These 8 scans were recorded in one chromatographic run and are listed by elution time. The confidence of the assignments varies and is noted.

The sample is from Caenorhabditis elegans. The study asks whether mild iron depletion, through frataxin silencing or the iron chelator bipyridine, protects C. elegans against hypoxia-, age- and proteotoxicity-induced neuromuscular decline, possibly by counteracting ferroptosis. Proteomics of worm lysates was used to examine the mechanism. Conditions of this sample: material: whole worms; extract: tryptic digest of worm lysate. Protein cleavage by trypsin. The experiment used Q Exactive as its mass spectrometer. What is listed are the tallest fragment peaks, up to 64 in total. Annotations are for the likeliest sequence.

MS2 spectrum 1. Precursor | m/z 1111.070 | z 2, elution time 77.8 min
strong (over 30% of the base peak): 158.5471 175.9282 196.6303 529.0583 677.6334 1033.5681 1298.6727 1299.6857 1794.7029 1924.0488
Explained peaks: 1033.5681 [y10], 1298.6727 [y12], 1299.6857 [y12 13C]
Proposed sequence: SGTLTYEAVHQTTTVGLGQTR at M+1 60%

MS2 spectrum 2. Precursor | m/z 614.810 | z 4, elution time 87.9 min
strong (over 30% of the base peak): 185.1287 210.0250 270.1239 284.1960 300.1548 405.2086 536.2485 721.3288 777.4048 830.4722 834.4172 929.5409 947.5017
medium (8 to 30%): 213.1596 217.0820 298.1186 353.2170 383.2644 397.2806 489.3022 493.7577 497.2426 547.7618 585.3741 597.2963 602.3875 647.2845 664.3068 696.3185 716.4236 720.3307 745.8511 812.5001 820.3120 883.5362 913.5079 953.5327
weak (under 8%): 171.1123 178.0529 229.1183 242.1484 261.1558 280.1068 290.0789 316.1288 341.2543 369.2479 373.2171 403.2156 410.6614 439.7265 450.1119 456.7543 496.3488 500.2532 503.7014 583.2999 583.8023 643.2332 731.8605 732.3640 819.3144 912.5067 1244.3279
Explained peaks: 261.1558 [y2], 284.1960 [internal IGL], 298.1186 [b2-18], 316.1288 [b2], 383.2644 [internal VIGL], 405.2086 [y4], 536.2485 [y5], 643.2332 [b5-18], 647.2845 [y6-17], 664.3068 [y6], 696.3185 [b12-18^2], 732.3640 [b20^3], 745.8511 [b13-18^2], 777.4048 [y7], 834.4172 [y8], 947.5017 [y9]
Proposed sequence: EWTDEQLKAGHNVIGLQMGSNK at M+1 85%
Molecular formula: C105H167N31O35S

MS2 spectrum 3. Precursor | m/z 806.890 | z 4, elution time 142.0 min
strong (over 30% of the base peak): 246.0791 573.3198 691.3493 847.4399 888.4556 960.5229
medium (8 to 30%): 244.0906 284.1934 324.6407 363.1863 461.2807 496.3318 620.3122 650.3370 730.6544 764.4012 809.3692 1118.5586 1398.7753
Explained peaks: 244.0906 [internal NE], 363.1863 [y3], 573.3198 [y5], 620.3122 [b7], 691.3493 [b8], 847.4399 [b10], 888.4556 [y8], 960.5229 [b11]
Proposed sequence: HVSPAGAAVGLPLNETEAAC(cam)C(cam)MVSDLPIDTK at M+1 65% / HVSPAGAAVGLPLN(deam)ETEAAC(cam)C(cam)MVSDLPIDTK 25%
Either deamidation, or the instrument picked a heavier isotope.

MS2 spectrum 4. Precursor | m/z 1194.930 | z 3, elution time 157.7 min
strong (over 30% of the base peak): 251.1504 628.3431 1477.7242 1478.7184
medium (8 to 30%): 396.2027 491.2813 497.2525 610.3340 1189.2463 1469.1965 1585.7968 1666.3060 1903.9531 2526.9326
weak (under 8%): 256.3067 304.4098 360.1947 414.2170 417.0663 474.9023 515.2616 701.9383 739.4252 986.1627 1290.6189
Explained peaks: 251.1504 [b2], 396.2027 [b3-18], 414.2170 [b3], 491.2813 [y5], 497.2525 [b4-18], 515.2616 [b4], 610.3340 [b5-18], 628.3431 [b5], 1469.1965 [y27-17^2], 1477.7242 [y27^2], 1666.3060 [y30^2]
Proposed sequence: HLYTLPGNDVINAMSFSPNRYWLC(cam)AAVGSSIK at M+1 60%

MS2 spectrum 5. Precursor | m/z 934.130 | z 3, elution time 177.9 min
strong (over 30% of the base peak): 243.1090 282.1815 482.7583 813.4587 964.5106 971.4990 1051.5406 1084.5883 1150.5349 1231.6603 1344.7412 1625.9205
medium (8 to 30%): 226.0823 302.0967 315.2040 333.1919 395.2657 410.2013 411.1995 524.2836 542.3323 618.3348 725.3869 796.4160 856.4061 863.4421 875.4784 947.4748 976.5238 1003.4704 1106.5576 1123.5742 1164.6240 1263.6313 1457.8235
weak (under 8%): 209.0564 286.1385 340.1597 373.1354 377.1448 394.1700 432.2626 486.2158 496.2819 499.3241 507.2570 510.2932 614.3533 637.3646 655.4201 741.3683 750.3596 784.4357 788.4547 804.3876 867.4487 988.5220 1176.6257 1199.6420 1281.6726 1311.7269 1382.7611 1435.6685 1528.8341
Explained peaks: 286.1385 [internal GID], 302.0967 [internal GDE], 373.1354 [internal GDEA], 482.7583 [y9^2], 510.2932 [y4], 618.3348 [y12^2], 725.3869 [y6], 741.3683 [b8], 796.4160 [y7], 856.4061 [b9], 867.4487 [y8], 947.4748 [y9-17], 964.5106 [y9], 1003.4704 [b10], 1051.5406 [y10], 1150.5349 [b11], 1164.6240 [y11], 1263.6313 [b12], 1435.6685 [b14]
Proposed sequence: VGAGIDDLDFFIGDEALSPAATNYTVK at M+1 99%
Molecular formula: C126H191N29O43

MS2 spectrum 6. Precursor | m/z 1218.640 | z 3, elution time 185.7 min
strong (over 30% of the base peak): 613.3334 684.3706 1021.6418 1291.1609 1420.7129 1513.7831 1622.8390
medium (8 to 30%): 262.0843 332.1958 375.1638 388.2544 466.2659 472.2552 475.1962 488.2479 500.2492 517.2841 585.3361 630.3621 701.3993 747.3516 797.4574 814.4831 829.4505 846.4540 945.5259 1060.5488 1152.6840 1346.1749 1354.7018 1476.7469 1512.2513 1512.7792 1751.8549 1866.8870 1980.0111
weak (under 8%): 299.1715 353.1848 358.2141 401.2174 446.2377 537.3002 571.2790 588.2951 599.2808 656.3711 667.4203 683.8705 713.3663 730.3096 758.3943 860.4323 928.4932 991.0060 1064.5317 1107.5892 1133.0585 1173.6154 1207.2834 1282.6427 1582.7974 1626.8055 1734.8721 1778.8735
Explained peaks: 299.1715 [internal ANL], 332.1958 [b3], 375.1638 [internal PNY], 388.2544 [y4], 446.2377 [internal FANL], 488.2479 [internal PNYL], 500.2492 [b5-17], 517.2841 [b5], 613.3334 [b6-17], 630.3621 [b6], 684.3706 [b7-17], 701.3993 [b7], 797.4574 [b8-17], 814.4831 [b8], 846.4540 [y8], 928.4932 [b9-17], 945.5259 [b9], 1060.5488 [y10], 1173.6154 [y11], 1346.1749 [b24-17^2], 1354.7018 [b24^2], 1476.7469 [y26^2], 1512.2513 [y27^2], 1622.8390 [y15], 1734.8721 [y31^2], 1751.8549 [y16], 1866.8870 [y17], 1980.0111 [y18]
Proposed sequence: LAFANLALMQPNYLILDEPTNHLDVETVEALGK at M+1 55% / LAFANLALMQPN(deam)YLILDEPTNHLDVETVEALGK 45%
Either deamidation, or the instrument picked a heavier isotope.

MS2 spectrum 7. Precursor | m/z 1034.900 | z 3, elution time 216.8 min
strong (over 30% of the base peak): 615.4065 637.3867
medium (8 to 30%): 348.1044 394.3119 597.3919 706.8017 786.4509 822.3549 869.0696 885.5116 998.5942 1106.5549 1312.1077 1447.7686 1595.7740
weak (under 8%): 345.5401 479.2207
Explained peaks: 786.4509 [y8], 885.5116 [y9], 998.5942 [y10], 1106.5549 [b10], 1447.7686 [b13]
Proposed sequence: SIDSFVTKVEEIVGSDGLNLLVNNAGIAVK at M+1 55%

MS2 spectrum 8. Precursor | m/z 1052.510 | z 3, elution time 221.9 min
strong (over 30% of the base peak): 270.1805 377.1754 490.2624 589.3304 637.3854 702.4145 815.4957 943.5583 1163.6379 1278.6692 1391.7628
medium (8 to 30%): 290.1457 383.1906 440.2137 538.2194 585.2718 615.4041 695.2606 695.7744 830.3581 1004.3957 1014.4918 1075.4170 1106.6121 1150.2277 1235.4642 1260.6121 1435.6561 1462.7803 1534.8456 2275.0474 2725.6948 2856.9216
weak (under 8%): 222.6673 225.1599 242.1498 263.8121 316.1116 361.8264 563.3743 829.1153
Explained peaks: 242.1498 [internal QI], 270.1805 [b3], 290.1457 [y2], 377.1754 [y3], 383.1906 [internal PGLD], 490.2624 [y4], 589.3304 [y5], 702.4145 [y6], 815.4957 [y7], 943.5583 [y8], 1106.6121 [y9], 1163.6379 [y10], 1278.6692 [y11], 1391.7628 [y12], 1462.7803 [y13]
Proposed sequence: GLVPGLDAM(ox)C(cam)C(cam)VAC(cam)TAALDGYQILVLSDR at M+1 85%
Molecular formula: C133H220N36O44S4